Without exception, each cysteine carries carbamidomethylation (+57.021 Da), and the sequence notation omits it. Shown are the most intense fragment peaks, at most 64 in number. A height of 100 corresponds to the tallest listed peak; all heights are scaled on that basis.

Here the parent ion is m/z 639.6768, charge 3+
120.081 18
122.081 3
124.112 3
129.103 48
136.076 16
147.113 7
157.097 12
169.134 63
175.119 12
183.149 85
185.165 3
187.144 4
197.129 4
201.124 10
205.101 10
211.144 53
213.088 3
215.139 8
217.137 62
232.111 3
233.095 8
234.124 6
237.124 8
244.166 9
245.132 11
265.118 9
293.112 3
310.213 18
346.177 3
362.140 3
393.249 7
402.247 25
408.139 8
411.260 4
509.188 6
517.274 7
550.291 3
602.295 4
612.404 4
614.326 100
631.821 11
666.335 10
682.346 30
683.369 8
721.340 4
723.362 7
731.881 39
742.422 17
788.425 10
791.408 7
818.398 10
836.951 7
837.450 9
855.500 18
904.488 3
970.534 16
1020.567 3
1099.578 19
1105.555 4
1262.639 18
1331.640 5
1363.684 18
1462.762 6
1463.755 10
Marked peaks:
- imm. Y, 136.076
- y1, 175.119
- PI-CO internal, 183.149
- VT internal, 201.124
- PI internal, 211.144
- PD internal, 213.088
- a2, 217.137
- TY-CO internal, 237.124
- b2, 245.132
- TY internal, 265.118
- YE internal, 293.112
- PIV internal, 310.213
- y3, 402.247
- YED internal, 408.139
- PIVT internal, 411.260
- TYED internal, 509.188
- y4, 517.274
- y9²⁺, 550.291
- y5, 614.326
- y10²⁺, 631.821
- y11²⁺, 682.346
- y12-NH3²⁺, 723.362
- y12²⁺, 731.881
- y6, 742.422
- y13²⁺, 788.425
- y14²⁺, 836.951
- y14²⁺ iso1, 837.450
- y7, 855.500
- y8, 970.534
- y9, 1099.578
- y10, 1262.639
- y11, 1363.684
- y12, 1462.762
- y12 iso1, 1463.755
Peptide call: IMPIVTYEDLKPDINR
Assignment confidence: firm
PTMs: none; Theoretical neutral mass: 1916.0077 Da; Matched intensity: 71%; Backbone bonds with an ion: 13 of 15; Source protein: Indole-3-acetic acid-amido synthetase GH3.6 (GH3-17, A0A3Q7HC23); Protein's organism: Solanum lycopersicum; Observed mass: 1916.009 Da; Order not fixed by the main ion series: I1-M2, I14-N15

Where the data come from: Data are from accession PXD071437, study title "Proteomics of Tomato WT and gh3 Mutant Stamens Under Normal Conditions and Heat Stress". Sample species: Solanum lycopersicum. Experimental condition: strain: Micro-Tom; material: stamens from 10 mm floral buds. Digested with trypsin. Measured on Q Exactive.